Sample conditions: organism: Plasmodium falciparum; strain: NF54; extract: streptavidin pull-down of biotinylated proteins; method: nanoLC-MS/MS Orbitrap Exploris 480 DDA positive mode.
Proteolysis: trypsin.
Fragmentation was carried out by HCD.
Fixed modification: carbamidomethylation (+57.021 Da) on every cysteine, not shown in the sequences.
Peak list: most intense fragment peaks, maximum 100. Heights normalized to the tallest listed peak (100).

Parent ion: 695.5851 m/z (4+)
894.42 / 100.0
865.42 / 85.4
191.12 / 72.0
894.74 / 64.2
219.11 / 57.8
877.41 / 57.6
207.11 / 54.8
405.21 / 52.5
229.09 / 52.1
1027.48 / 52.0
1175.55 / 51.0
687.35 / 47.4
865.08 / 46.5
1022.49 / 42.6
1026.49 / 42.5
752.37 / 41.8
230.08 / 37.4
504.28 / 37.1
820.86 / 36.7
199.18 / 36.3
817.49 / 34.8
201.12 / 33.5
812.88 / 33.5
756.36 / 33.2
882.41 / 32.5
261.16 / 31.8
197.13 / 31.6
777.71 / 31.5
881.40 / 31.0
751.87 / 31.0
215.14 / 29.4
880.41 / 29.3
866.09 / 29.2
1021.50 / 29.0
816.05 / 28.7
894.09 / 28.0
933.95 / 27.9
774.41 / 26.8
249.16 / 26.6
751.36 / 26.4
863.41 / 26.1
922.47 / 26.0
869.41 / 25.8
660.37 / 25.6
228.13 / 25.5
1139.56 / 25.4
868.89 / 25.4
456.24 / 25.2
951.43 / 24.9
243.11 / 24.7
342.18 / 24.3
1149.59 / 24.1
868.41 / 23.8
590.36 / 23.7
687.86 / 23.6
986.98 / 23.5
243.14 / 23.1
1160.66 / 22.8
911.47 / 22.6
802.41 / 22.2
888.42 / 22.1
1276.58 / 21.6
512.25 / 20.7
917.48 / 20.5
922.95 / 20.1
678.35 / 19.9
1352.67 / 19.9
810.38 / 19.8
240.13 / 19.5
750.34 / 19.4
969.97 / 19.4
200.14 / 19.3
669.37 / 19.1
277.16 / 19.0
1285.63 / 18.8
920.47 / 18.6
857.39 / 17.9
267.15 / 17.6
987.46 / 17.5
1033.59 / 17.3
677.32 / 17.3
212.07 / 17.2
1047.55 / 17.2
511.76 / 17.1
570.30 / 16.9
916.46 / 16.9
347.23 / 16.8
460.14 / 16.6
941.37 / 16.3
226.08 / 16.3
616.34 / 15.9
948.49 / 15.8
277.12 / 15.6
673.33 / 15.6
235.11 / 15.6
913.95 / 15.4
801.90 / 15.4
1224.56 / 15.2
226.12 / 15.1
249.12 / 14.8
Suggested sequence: VSFDDDEKIEVESFLDHNGVVGSNK
P(correct): 0.99
Lower-ranked matches: none
PTMs: none | Monoisotopic mass: 2778.2984 Da | Precursor error: +4.6 ppm | Share of listed intensity explained: 29% | Cleavages seen: 15 of 24 | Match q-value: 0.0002 | Neutral mass: 2778.311 Da
Peaks accounted for: y23+++ iso1 (865.42); b15++ (877.41); y4+ (405.21); y13++ (687.35); y23+++ (865.08); y10+ (1026.49); y14++ iso1 (752.37); y5+ (504.28); b14++ (820.86); y2+ (261.16); y21+++ (777.71); y14++ (751.87); y22+++ (816.05); y24+++ (894.09); y8+ (774.41); y17++ (922.47); y7+ (660.37); b15-NH3++ (868.89); y9++ (456.24); b15-H2O++ (868.41); y9+ (911.47); y13-H2O++ (678.35); y11++ (570.30); y17-NH3++ (913.95)